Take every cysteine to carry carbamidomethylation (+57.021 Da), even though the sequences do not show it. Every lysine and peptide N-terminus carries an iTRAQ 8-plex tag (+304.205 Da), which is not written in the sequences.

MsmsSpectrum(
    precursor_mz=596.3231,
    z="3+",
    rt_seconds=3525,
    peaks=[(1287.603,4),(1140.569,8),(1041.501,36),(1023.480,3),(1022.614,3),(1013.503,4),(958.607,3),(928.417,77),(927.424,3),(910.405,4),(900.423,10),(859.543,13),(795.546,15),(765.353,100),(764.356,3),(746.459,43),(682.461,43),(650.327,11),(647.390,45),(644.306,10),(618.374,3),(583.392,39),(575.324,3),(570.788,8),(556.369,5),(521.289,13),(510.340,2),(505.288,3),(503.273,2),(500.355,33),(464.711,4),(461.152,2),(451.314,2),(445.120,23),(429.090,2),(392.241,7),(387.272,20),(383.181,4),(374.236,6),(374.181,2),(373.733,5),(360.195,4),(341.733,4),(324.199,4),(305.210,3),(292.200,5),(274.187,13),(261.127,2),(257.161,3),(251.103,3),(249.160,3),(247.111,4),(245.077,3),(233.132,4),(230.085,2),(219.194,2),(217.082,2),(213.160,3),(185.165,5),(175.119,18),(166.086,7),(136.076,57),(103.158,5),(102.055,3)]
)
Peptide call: SEEDYLVM[+15.9949]IIVR (confidence 99%)
Modified residues: oxidation on M8 | Formula: C72[13C]7H131N18[15N]O25S | Precursor error: -0.8 ppm | Share of listed intensity explained: 86% | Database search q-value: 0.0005 | Protein: RNA-binding protein 15 (Rbm15, M0R3Z8) | Residues: 944-955 | Measured neutral mass: 1785.947 Da
Assigned peaks: 102.055: immonium E | 136.076: immonium Y | 175.119: y1 | 185.165: LV-CO internal | 213.160: LV internal | 217.082: ED-CO internal | 233.132: M[+15.9949]I-CO internal | 245.077: ED internal | 247.111: VM[+15.9949] internal | 257.161: y2-NH3 | 261.127: M[+15.9949]I internal | 274.187: y2 | 292.200: y5-CH4SO 2+ | 305.210: cleaved tag | 324.199: y5 2+ | 341.733: y6-CH4SO 2+ | 360.195: LVM[+15.9949] internal | 373.733: y6 2+ | 387.272: y3 | 392.241: b1 | 500.355: y4 | 503.273: b2-H2O | 521.289: b2 | 583.392: y5-CH4SO | 647.390: y5 | 650.327: b3 | 682.461: y6-CH4SO | 746.459: y6 | 765.353: b4 | 795.546: y7-CH4SO | 859.543: y7 | 900.423: a5 | 910.405: b5-H2O | 928.417: b5 | 958.607: y8-CH4SO | 1013.503: a6 | 1022.614: y8 | 1023.480: b6-H2O | 1041.501: b6 | 1140.569: b7 | 1287.603: b8

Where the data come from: Biological source: Rattus rattus. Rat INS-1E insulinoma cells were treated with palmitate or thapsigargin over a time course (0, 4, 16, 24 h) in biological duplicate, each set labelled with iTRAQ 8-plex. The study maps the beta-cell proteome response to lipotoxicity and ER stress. Conditions of this sample: material: INS-1E insulinoma cells; strain: INS-1E. The enzyme used for digestion was trypsin. The peptide ions were fragmented by HCD; the mass spectrometer was LTQ Orbitrap Velos.